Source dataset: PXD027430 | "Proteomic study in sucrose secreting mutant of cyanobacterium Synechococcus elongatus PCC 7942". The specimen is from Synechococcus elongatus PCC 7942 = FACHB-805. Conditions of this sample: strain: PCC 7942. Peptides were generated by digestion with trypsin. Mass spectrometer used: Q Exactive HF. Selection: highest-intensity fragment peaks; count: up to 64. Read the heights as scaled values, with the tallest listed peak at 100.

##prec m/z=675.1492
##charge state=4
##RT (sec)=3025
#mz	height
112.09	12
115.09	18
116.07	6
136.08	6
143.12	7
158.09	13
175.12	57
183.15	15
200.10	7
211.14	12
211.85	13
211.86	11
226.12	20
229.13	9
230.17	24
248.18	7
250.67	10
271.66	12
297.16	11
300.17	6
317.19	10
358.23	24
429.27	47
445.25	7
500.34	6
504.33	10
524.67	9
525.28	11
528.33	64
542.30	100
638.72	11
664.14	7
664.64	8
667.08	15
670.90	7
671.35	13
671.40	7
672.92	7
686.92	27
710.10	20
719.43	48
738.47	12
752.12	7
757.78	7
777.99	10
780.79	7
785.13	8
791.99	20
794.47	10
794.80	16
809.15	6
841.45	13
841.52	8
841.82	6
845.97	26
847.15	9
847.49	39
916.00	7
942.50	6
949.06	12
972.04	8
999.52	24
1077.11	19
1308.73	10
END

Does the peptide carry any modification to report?
Yes. Mods: a TMT 6/10/11-plex tag on the N-terminus.

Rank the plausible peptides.
1. (tmt)-QAVPLLRPERPLVGTGLEPQAAR, firm

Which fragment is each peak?
mz,ion
175.12,y1 +R
317.19,y3 +AA
445.25,y4 +Q
542.30,y5 +P
271.66,y5^2+
671.35,y6 +E
841.45,y8 +GL
942.50,y9 +T
999.52,y10 +G
1308.73,y13 +PLV
845.97,y16^2+ +PER
780.79,y22^3+
358.23,b1 +(tmt)-Q
429.27,b2 +A
528.33,b3 +V
738.47,b5 +PL
504.33,b7^2+ +LR
638.72,b16^3+
719.43,b18^3+ +LE
794.47,b20^3+ +PQ
841.82,b22^3+ +AA
158.09,y1-17
229.13,y2-17
300.17,y3-17
525.28,y5-17
972.04,y18-17^2+
1077.11,y20-17^2+
686.92,b10-17^2+
791.99,b12-17^2+
841.52,b13-17^2+
949.06,b16-17^2+
500.34,a3
670.90,precursor-17^4+
183.15,PL-28 internal
200.10,QA internal
211.14,PL internal
226.12,PQ internal
297.16,PQA internal
112.09,imm. R-17
230.17,whole tag
794.80,b20^3+ 13C

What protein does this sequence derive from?
DNA-directed RNA polymerase subunit beta (rpoB, Q31N17), residues 551 to 573; number of other genes with the same peptide: 1.

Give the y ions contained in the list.
y1, y3, y4, y5, y6, y8, y9, y10, y13, y16 and y22.